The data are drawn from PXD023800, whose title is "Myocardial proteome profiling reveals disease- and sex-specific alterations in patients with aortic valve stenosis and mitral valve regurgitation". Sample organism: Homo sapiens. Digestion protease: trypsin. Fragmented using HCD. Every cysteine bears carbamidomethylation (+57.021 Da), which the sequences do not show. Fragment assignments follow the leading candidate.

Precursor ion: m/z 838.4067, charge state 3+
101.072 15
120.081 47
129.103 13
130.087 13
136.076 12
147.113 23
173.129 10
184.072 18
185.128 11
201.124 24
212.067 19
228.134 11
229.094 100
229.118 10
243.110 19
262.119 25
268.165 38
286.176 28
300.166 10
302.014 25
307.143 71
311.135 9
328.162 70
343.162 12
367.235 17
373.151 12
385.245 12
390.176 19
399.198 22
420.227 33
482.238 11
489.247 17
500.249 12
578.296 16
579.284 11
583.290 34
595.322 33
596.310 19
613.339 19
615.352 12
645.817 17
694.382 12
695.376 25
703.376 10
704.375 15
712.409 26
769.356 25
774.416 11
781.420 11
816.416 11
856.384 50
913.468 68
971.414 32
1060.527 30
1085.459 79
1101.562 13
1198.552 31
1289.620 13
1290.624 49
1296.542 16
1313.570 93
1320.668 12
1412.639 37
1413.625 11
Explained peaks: imm. Q (101.072), imm. F (120.081), y1-H2O (129.103), y1-NH3 (130.087), imm. Y (136.076), y1 (147.113), internal DI-CO (201.124), b2-NH3 (212.067), internal QV (228.134), b2 (229.094), internal DI (229.118), internal NQ (243.110), internal FN (262.119), internal ATL-H2O (268.165), internal ATL (286.176), a3 (300.166), y2 (307.143), b3-NH3 (311.135), b3 (328.162), internal QVD (343.162), internal VATL (385.245), internal FNQ (390.176), b4 (399.198), y3 (420.227), b5-H2O (482.238), internal VFNQ (489.247), b5 (500.249), y4 (583.290), b6-H2O (595.322), b6-NH3 (596.310), b6 (613.339), b7-H2O (694.382), b7-NH3 (695.376), b7 (712.409), y6 (769.356), y7 (856.384), y8 (971.414), y9 (1085.459), b10 (1101.562), y10 (1198.552), y11-NH3 (1296.542), y11 (1313.570), y12 (1412.639)
Best match: NNVATLVFNQVDINDSGEYICK (confidence 99%)
Calculated mass: 2512.1904 Da
Intensity explained: 76%
From protein: Titin (TTN, Q8WZ42)
Location: 8940-8961
Organism: Homo sapiens